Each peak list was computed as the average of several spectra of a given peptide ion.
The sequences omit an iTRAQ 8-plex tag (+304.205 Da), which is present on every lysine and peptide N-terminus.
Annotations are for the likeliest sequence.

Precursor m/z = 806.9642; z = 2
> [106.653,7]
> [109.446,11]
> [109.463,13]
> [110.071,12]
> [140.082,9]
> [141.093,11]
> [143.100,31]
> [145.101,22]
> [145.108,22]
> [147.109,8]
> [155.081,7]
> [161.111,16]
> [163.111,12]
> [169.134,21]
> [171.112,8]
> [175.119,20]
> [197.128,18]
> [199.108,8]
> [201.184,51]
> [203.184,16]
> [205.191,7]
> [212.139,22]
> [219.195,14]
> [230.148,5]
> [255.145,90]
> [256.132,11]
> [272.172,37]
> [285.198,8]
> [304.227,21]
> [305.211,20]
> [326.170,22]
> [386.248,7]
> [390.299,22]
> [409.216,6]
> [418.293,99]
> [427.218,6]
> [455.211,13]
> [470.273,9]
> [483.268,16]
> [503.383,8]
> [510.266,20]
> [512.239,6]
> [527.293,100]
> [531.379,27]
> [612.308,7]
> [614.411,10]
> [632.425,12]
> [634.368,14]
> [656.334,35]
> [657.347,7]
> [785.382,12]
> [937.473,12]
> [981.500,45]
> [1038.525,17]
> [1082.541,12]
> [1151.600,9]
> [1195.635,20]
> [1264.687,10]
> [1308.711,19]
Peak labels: 155.081: int. GP, 169.134: int. PV-28, 171.112: int. TP-28, 175.119: y1, 197.128: int. PV, 199.108: int. TP, 255.145: y2-17, 256.132: int. GPT, 272.172: y2, 305.211: tag ion, 326.170: int. PVE, 390.299: a1, 418.293: b1, 427.218: int. TPVE, 455.211: int. PVEE, 470.273: y4, 503.383: a2, 510.266: y5-17, 512.239: int. PVEEG, 527.293: y5, 531.379: b2, 614.411: b3-18, 632.425: b3, 656.334: y6, 657.347: y6+i, 785.382: y7, 981.500: y9, 1082.541: y10, 1195.635: y11
ID: LLTPVEEGPTPR, probability 0.70; or LLTPVEQ[+0.9840]GPTPR, probability 0.20
The fragments do not clearly separate these candidates.

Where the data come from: Organism of origin: Arabidopsis thaliana. Frag. method: HCD.